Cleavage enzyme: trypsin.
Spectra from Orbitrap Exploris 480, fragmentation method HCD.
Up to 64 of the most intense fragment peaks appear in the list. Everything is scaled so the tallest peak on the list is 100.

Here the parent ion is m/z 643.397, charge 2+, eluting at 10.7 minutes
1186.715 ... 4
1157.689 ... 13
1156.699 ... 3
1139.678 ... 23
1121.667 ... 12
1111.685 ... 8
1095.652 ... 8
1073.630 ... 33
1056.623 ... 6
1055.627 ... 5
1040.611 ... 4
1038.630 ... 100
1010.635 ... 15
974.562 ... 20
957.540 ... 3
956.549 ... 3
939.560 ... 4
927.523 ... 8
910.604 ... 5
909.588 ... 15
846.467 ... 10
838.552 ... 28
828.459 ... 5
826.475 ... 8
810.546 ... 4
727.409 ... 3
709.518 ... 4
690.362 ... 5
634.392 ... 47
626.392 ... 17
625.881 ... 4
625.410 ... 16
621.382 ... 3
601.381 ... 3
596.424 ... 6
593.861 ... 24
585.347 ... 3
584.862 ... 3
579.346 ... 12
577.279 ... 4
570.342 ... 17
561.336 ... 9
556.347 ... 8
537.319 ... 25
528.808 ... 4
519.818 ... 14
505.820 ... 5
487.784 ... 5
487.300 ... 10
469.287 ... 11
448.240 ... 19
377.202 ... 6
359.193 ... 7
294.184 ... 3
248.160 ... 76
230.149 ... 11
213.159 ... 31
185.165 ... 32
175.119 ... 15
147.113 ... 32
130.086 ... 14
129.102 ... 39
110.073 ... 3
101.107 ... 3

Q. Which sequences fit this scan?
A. VLVKRIEAETK
Posterior probability: 99%
Alternatives: -

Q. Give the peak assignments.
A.
147.11	y1
248.16	y2
377.20	y3
448.24	y4
577.28	y5
690.36	y6
846.47	y7
974.56	y8
487.78	y8(2+)
1073.63	y9
537.32	y9(2+)
1186.72	y10
593.86	y10(2+)
213.16	b2
596.42	b5
838.55	b7
909.59	b8
1038.63	b9
519.82	b9(2+)
1139.68	b10
570.34	b10(2+)
129.10	y1-H2O
130.09	y1-NH3
230.15	y2-H2O
359.19	y3-H2O
828.46	y7-H2O
956.55	y8-H2O
957.54	y8-NH3
1055.63	y9-H2O
528.81	y9-NH3(2+)
585.35	y10-NH3(2+)
1121.67	b10-H2O
561.34	b10-H2O(2+)
185.17	a2
1010.64	a9
1111.69	a10
634.39	precursor-H2O(2+)
101.11	immonium K
1056.62	y9-H2O M+1

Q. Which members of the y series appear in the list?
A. y1, y2, y3, y4, y5, y6, y7, y8, y9 and y10.

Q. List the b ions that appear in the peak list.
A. b2, b5, b7, b8, b9 and b10.